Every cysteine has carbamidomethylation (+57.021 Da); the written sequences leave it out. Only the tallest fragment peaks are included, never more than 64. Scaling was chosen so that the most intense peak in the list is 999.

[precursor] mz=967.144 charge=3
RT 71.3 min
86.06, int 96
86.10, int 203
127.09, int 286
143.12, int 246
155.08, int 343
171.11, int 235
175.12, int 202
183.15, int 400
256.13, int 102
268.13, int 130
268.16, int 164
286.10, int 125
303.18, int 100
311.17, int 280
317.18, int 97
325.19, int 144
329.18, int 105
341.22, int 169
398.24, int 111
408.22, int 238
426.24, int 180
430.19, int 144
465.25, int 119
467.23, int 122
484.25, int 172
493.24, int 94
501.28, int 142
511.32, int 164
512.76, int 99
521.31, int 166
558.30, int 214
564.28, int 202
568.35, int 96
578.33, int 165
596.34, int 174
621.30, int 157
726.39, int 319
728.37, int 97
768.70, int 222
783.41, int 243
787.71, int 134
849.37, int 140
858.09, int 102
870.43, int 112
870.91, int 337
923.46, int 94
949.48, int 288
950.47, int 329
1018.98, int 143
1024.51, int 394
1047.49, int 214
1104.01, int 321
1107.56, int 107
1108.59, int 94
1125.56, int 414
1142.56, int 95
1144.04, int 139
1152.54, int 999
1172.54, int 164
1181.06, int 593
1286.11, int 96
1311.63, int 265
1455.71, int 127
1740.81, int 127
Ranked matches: unknown
Observed mass: 2898.410 Da

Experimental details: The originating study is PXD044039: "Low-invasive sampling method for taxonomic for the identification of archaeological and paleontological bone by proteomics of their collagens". The digest was prepared with trypsin. Instrument for these spectra: Q Exactive Plus.